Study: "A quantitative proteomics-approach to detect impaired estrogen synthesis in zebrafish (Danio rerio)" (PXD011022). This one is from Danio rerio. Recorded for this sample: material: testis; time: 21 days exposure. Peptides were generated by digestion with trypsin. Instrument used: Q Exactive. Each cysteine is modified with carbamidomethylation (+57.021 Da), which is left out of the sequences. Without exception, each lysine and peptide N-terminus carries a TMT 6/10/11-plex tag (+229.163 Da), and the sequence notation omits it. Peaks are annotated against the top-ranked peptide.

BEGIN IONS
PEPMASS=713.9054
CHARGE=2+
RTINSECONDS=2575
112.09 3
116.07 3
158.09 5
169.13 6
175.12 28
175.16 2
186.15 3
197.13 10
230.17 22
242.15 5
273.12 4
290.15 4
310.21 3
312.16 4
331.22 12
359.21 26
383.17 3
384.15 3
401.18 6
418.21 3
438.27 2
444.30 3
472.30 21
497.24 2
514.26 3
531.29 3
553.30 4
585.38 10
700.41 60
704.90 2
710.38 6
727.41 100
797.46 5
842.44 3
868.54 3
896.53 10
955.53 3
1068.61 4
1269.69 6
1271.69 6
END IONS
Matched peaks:
  175.12 y1 +R
  290.15 y2 +D
  418.21 y3 +Q
  531.29 y4 +I
  727.41 y6 +PV
  842.44 y7 +D
  955.53 y8 +L
  1068.61 y9 +L
  359.21 b1 +E
  472.30 b2 +L
  585.38 b3 +L
  700.41 b4 +D
  797.46 b5 +P
  896.53 b6 +V
  158.09 y1-NH3
  273.12 y2-NH3
  401.18 y3-NH3
  514.26 y4-NH3
  710.38 y6-NH3
  331.22 a1
  444.30 a2
  868.54 a6
  704.90 prec-H2O²⁺
  169.13 internal PV-CO
  197.13 internal PV
  242.15 internal IQ
  310.21 internal PVI
  312.16 internal DPV
  438.27 internal PVIQ
  553.30 internal PVIQD
  112.09 immonium R-NH3
  230.17 tag ion
Best match: ELLDPVIQDR - high
Mods: only the fixed ones | Formula: C60[13C]4H108N15[15N]O20 | Calculated monoisotopic mass: 1425.8030 Da | Precursor error: -4.8 ppm | Matched intensity: 93% | Cleavages seen: 9 of 9 | Protein: creatine kinase (ckba, A0A8M6Z2B4) | Precursor neutral mass: 1425.796 Da | Stretches of unproven order: none